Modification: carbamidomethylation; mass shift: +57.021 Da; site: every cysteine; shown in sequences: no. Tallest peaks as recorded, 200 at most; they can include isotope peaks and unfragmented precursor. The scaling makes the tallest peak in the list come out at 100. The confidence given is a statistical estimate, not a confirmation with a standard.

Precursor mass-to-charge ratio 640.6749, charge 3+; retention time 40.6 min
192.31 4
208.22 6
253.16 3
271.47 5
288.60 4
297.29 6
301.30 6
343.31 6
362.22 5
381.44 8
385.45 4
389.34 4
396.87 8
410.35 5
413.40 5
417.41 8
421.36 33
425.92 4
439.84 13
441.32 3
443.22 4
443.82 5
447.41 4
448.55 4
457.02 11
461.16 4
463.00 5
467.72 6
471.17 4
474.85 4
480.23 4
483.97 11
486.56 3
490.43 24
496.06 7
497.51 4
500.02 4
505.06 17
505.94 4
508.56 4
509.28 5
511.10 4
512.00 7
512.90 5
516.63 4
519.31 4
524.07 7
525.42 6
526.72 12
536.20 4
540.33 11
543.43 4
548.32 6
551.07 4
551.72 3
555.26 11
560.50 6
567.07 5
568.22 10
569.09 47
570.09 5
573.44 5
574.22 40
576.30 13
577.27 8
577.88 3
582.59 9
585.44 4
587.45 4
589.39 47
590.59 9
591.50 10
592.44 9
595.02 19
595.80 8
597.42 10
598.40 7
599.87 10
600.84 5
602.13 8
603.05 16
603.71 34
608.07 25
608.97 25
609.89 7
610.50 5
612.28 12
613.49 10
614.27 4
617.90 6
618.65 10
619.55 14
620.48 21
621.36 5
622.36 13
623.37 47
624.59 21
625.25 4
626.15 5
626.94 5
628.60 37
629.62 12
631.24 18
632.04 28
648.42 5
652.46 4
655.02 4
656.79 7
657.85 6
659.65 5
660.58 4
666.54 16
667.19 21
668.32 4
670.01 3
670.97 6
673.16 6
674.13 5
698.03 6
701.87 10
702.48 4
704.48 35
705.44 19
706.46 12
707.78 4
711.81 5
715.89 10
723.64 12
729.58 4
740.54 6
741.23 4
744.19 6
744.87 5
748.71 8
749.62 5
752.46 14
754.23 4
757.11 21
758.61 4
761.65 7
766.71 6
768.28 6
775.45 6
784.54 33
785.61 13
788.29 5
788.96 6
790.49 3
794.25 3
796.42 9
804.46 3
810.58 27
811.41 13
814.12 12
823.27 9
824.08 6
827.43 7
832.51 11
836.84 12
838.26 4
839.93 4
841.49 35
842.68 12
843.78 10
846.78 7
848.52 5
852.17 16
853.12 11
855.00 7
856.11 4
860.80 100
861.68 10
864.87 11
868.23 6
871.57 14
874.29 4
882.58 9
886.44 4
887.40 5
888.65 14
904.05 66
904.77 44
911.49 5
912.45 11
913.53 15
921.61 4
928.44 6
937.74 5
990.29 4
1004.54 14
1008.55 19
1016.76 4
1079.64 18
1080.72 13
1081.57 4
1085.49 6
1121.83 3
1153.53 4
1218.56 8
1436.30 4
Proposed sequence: ISGAGLRESHAHDVTITR
Probability correct: 0.99
Modified residues: none
Chemical formula: C80H134N28O27
Bonds covered: 11 of 17
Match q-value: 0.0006
Protein match: Inosine-5'-monophosphate dehydrogenase (guaB, A0A8G2MLJ6)
Protein positions: 467-484
Protein's organism: Rhizobium leguminosarum
Residues the ladder does not order: G3-A4, G5-E8, I16-R18
Annotation: 389.34 = y3 | 490.43 = y4 | 589.39 = y5 | 704.48 = y6 | 841.49 = y7 | 421.36 = y7++ | 912.45 = y8 | 457.02 = y8++ | 569.09 = y10++ | 796.42 = y14++ | 860.80 = y16++ | 574.22 = y16+++ | 904.05 = y17++ | 784.54 = b8 | 871.57 = b9 | 1008.55 = b10 | 505.06 = b10++ | 1079.64 = b11 | 540.33 = b11++ | 608.97 = b12++ | 666.54 = b13++ | 715.89 = b14++ | 599.87 = b12-H2O++ | 814.12 = b16-H2O++ | 823.27 = b16++ or y15-H2O++ | 590.59 = y5 13C | 705.44 = y6 13C | 785.61 = b8 13C | 842.68 = y7 13C | 1080.72 = b11 13C

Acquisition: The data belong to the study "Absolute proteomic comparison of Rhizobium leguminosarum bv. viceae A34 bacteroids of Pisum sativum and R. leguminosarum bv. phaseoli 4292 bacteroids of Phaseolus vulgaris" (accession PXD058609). Bacteroid proteomes of near isogenic Rhizobium leguminosarum strains were compared between pea nodules (bv. viciae A34) and common bean nodules (bv. phaseoli 4292). Absolute protein abundance was measured with a Hi3 spike-in standard, using three biological replicates each run three times. Protein cleavage by trypsin. Mass spectrometer LTQ Orbitrap, fragmentation CID. Fragment m/z values are accurate only to about 0.5.